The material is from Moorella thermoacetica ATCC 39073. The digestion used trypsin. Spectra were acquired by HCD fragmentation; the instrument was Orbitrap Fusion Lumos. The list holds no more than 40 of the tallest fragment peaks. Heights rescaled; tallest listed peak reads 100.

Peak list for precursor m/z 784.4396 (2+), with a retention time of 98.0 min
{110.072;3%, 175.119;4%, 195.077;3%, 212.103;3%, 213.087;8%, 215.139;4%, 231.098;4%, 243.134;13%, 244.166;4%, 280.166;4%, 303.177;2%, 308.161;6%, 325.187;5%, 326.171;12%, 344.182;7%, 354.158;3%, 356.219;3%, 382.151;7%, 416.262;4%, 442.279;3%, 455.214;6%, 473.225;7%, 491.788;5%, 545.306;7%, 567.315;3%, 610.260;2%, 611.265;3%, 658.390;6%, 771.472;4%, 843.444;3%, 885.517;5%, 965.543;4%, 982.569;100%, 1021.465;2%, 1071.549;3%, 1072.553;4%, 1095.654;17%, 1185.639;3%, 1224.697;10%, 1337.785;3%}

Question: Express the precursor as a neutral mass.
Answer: The m/z less the proton mass (1.00728), all multiplied by 2, is 1566.865 Da.

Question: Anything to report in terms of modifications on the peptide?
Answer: No modifications to list.

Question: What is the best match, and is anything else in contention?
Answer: ETLELPNLIEIQR (prob. 0.99)

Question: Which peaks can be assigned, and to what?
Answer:
mz,ion
175.119,y(1)+
212.103,PN internal
213.087,b(2)-H2O+
215.139,TL internal
231.098,b(2)+
243.134,LE internal
303.177,y(2)+
325.187,LPN internal
326.171,b(3)-H2O+
344.182,b(3)+
356.219,LEL internal
416.262,y(3)+
455.214,b(4)-H2O+
473.225,b(4)+
491.788,y(8)++
545.306,y(4)+
567.315,PNLIE internal
658.390,y(5)+
771.472,y(6)+
885.517,y(7)+
965.543,y(8)-NH3+
982.569,y(8)+
1095.654,y(9)+
1224.697,y(10)+
1337.785,y(11)+